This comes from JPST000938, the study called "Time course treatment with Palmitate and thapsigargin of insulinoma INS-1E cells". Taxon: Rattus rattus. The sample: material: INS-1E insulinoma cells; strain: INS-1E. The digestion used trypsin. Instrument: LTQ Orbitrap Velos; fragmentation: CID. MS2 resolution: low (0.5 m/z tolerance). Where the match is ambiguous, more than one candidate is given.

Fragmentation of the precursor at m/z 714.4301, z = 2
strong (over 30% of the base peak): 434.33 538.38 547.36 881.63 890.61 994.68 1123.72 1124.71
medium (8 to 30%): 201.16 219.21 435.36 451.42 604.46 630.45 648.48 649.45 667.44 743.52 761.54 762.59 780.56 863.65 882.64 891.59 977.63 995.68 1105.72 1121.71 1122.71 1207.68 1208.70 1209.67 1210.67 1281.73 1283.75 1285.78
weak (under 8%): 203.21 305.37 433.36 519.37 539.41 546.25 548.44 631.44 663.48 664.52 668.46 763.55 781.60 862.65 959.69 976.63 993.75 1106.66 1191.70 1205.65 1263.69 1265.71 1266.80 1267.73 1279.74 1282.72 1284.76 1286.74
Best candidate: (+304.21)-EITLESK(+304.21) [almost certain]
Modified residues: an iTRAQ 8-plex tag on the N-terminus and an iTRAQ 8-plex tag on K7
Share of listed intensity explained: 57%
Precursor neutral mass: 1426.846 Da
Stretches of unproven order: none
Fragment annotation: 434.33 b1; 881.63 y5; 994.68 y6; 890.61 b5; 538.38 y2; 547.36 b2; 995.68 y6 isotope; 667.44 y3; 780.56 y4; 761.54 b4; 451.42 y1; 630.45 b3-H2O; 648.48 b3; 891.59 b5 isotope; 882.64 y5 isotope; 977.63 b6; 743.52 b4-H2O; 435.36 b1 isotope; 762.59 b4 isotope; 863.65 y5-H2O; 519.37 a2; 976.63 y6-H2O; 862.65 a5; 539.41 y2 isotope; 433.36 y1-H2O; 781.60 y4 isotope; 668.46 y3 isotope; 548.44 b2 isotope; 959.69 b6-H2O